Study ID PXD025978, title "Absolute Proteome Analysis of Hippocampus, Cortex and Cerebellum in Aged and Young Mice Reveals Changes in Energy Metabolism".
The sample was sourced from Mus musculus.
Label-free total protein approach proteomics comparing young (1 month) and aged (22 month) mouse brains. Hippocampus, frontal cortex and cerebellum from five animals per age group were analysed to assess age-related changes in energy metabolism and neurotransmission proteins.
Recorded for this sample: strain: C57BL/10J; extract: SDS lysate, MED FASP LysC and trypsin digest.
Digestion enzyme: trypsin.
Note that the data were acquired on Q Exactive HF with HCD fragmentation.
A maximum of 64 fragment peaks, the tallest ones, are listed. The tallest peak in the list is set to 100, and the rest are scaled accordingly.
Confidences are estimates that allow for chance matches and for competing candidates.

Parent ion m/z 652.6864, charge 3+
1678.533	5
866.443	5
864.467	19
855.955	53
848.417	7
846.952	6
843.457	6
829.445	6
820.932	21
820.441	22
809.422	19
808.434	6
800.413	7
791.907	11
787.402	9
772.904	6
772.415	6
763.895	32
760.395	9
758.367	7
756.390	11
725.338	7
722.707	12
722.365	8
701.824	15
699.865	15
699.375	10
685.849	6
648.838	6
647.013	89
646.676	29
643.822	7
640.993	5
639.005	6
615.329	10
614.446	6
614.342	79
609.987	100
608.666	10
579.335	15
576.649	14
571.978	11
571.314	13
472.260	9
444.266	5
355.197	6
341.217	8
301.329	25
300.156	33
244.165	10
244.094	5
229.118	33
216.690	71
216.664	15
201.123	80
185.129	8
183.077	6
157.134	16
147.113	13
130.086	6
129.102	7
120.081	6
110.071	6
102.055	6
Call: DIAIEQERNARYRPPK
Confidence: confident
PTMs: none
Precursor error: +1.9 ppm
Backbone bonds with an ion: 10 of 15
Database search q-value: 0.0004
Protein match: Protein-tyrosine kinase 2-beta (Ptk2b, Q9QVP9)
Residues: 688-703
Taxon: Mus musculus
Neutral mass: 1955.037 Da
Order not shown by the fragments: E5-E7, R8-N9, A10-R11, Y12-R13
What each peak is: imm(E) at 102.055, y1-H2O at 129.102, y1-NH3 at 130.086, y1 at 147.113, int(IA-CO) at 157.134, int(IA) at 185.129, a2 at 201.123, b2 at 229.118, y2 at 244.165, b3 at 300.156, y3 at 341.217, y7++ at 444.266, y14+++ at 576.649, y9++ at 579.335, y15+++ at 614.342, precursor-H2O+++ at 646.676, precursor-NH3+++ at 647.013, b11++ at 648.838, y11-NH3++ at 699.375, y12-NH3++ at 763.895, y12++ at 772.415, b13++ at 808.434, y13-NH3++ at 820.441, b14-NH3++ at 848.417, y14-NH3++ at 855.955, y14++ at 864.467